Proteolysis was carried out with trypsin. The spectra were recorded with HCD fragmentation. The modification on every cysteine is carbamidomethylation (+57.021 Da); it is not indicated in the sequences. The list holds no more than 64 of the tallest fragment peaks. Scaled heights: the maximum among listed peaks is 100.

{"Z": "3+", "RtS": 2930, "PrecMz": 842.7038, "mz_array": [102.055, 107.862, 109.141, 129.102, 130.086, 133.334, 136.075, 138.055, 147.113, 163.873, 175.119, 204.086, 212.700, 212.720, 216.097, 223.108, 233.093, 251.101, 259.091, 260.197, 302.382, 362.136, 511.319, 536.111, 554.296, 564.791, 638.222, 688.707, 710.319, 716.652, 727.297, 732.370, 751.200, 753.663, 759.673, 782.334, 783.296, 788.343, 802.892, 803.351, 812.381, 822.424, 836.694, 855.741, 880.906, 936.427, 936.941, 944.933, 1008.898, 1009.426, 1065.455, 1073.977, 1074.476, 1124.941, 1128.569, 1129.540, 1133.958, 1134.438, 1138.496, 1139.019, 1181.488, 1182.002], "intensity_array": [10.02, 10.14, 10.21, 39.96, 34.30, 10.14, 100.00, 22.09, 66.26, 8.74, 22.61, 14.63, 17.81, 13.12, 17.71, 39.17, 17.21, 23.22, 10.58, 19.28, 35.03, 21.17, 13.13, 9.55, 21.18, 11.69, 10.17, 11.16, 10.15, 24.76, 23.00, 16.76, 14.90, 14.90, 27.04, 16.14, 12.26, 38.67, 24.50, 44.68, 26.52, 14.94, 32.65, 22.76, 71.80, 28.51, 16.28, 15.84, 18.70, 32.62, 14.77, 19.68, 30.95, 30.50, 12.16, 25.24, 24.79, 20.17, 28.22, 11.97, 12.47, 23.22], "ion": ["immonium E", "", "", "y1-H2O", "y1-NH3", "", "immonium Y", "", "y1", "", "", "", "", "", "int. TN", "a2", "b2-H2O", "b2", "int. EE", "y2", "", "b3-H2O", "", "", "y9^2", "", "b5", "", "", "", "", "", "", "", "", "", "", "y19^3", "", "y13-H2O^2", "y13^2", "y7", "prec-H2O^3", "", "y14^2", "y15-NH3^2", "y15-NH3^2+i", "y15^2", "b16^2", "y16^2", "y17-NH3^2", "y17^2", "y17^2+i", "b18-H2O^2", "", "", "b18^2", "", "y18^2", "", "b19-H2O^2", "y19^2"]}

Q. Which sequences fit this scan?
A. YSEEEQHEEEEERPTNYSIK (firm)